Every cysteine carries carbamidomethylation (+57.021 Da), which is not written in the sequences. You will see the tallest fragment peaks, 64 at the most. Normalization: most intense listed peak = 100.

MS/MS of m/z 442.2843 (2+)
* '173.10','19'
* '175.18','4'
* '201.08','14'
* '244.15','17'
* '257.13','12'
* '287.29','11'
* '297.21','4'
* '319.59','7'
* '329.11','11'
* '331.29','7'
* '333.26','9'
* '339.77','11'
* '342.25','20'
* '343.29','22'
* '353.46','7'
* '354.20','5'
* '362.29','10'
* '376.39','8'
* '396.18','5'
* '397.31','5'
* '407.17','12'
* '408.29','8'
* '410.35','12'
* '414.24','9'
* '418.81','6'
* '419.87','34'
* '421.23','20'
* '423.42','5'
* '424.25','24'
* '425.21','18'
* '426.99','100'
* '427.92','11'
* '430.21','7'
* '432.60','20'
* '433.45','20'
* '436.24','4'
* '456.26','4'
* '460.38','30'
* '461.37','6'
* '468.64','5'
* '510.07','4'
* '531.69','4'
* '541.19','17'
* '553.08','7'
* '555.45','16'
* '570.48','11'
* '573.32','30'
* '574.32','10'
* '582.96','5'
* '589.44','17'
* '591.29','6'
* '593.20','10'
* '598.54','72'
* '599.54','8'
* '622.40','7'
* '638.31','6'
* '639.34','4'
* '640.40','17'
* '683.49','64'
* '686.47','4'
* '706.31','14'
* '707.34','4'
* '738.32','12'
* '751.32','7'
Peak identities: 244.15: y2; 343.29: y3; 456.26: y4; 555.45: y5; 683.49: y6; 342.25: y6^2+; 201.08: b2; 329.11: b3; 541.19: b5; 640.40: b6; 622.40: b6-H2O; 173.10: a2; 433.45: prec-H2O^2+
Putative peptide: SIQVLVPK
Chance of being right: 98%
Modified residues: none
Molecular formula: C41H74N10O11
Precursor error: +0.2 ppm
Cleavages seen: 5 of 7
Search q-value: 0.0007
Protein's organism: Staphylococcus aureus
Observed mass: 882.554 Da
Residues whose order the peaks leave open: S1-I2, P7-K8

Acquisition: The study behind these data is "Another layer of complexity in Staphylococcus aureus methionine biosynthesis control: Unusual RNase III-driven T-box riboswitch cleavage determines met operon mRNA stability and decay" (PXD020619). Sample from Staphylococcus aureus subsp. aureus str. Newman. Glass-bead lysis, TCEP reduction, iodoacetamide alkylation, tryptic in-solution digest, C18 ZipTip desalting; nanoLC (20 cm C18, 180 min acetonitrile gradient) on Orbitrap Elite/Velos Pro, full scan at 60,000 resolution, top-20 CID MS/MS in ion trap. Sample details: strain: Newman; material: cells; medium: chemically defined medium without methionine; treatment: methionine addition after methionine deprivation; dose: 10 mM methionine; time: 60 min after methionine addition; method: Orbitrap Elite, label-free. Digest: trypsin. The fragmentation method was CID. Fragments were measured at unit resolution, so match them within 0.5 m/z.